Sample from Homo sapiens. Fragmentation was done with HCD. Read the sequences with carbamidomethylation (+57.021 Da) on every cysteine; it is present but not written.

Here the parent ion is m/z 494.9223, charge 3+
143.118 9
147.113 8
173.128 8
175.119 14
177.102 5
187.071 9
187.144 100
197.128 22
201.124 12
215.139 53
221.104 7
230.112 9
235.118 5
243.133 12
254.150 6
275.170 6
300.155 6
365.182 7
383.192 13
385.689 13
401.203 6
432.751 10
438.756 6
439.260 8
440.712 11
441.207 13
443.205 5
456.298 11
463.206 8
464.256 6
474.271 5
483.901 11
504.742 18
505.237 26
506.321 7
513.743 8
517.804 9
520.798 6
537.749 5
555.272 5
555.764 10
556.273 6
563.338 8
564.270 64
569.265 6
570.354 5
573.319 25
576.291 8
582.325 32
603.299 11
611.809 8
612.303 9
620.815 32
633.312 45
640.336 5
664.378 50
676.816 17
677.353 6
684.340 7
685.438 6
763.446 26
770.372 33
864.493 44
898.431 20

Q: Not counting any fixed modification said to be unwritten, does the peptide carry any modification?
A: Modifications to report: none.

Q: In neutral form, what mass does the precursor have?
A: By the relation M = (m/z − 1.00728) × 3, M is 1481.745 Da.

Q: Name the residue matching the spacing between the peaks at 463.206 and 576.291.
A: Spacing 113.085 -> leucine or isoleucine (L/I), residue mass 113.084.

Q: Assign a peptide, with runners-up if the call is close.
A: ELLTQQHGLQCR
How sure: 0.99

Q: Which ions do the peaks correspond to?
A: {"y1": 175.119, "a2": 215.139, "b2": 243.133, "y6^2": 385.689, "b4-H2O": 439.260, "y7-NH3^2": 441.207, "y3": 463.206, "y8-NH3^2": 505.237, "y8^2": 513.743, "y9-H2O^2": 555.272, "y9-NH3^2": 555.764, "y9^2": 564.270, "y4": 576.291, "y10-H2O^2": 611.809, "y10-NH3^2": 612.303, "y10^2": 620.815, "y5": 633.312, "y11^2": 677.353, "y6": 770.372, "y7": 898.431}

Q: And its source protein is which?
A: Nucleolar protein 6 (NOL6, Q9H6R4), residues 767 to 778.

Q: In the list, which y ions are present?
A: y1, y3, y4, y5, y6, y7, y8, y9, y10 and y11.